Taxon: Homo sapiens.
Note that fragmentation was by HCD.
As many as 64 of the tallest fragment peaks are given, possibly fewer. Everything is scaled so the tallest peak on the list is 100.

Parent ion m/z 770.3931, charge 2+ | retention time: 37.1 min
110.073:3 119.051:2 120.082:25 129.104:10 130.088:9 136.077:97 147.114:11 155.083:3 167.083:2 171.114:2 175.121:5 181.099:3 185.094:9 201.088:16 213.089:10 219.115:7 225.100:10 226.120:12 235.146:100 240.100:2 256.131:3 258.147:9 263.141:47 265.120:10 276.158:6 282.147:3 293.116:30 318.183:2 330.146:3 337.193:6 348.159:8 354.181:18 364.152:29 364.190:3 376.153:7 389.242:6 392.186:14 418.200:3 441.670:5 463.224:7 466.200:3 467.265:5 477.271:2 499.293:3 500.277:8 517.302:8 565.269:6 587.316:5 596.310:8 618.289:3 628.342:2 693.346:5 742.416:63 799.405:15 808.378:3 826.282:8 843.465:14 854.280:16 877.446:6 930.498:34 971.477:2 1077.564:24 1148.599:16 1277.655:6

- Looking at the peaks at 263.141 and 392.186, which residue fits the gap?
  The spacing comes out at 129.045. That corresponds to glutamate (E), residue mass 129.043.

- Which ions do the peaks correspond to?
  - immonium F, 120.082
- y1-H2O, 129.104
- y1-NH3, 130.088
- immonium Y, 136.077
- y1, 147.114
- int. EA, 201.088
- int. AF, 219.115
- int. PQ, 226.120
- a2, 235.146
- y2-H2O, 258.147
- b2, 263.141
- int. YE-CO, 265.120
- y2, 276.158
- int. YE, 293.116
- int. EAF-H2O, 330.146
- int. EAF, 348.159
- int. PQQ, 354.181
- int. YEA, 364.152
- a3, 364.190
- y3, 389.242
- b3, 392.186
- b4, 463.224
- int. PQQL, 467.265
- y4-H2O, 499.293
- y4-NH3, 500.277
- y4, 517.302
- int. PQQLE, 596.310
- y5-NH3, 628.342
- y6, 742.416
- y7, 843.465
- y8, 930.498
- y9, 1077.564
- y10, 1148.599
- y11, 1277.655

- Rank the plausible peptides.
  VYEAFSTPQQLEK
Est. probability: 0.99